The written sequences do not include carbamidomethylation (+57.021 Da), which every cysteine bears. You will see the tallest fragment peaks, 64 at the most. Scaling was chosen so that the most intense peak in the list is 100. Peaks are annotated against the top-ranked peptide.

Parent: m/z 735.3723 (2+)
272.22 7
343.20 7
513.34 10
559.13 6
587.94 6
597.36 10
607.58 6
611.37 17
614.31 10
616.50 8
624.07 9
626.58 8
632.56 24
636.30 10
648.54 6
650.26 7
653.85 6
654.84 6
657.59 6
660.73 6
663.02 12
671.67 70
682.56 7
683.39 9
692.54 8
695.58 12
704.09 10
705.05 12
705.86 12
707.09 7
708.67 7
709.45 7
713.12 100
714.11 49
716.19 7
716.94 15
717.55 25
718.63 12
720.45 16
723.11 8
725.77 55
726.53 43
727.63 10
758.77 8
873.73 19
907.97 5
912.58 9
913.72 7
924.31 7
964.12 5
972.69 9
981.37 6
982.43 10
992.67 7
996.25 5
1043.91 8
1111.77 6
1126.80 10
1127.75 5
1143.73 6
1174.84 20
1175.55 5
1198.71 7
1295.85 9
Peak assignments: -
Possible identities: unassigned

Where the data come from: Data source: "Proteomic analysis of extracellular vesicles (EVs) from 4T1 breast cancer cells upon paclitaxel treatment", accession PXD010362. Material from Mus musculus was analysed. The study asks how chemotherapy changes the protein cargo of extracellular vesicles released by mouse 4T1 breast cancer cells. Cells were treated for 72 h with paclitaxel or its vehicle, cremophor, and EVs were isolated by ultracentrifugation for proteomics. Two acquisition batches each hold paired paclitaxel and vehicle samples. Sample conditions: strain: 4T1; material: extracellular vesicles; treatment: paclitaxel; time: 72 h; medium: EV-depleted medium with 5% FBS. The mass spectrometer was LTQ Orbitrap Elite. MS2 resolution: low (0.5 m/z tolerance).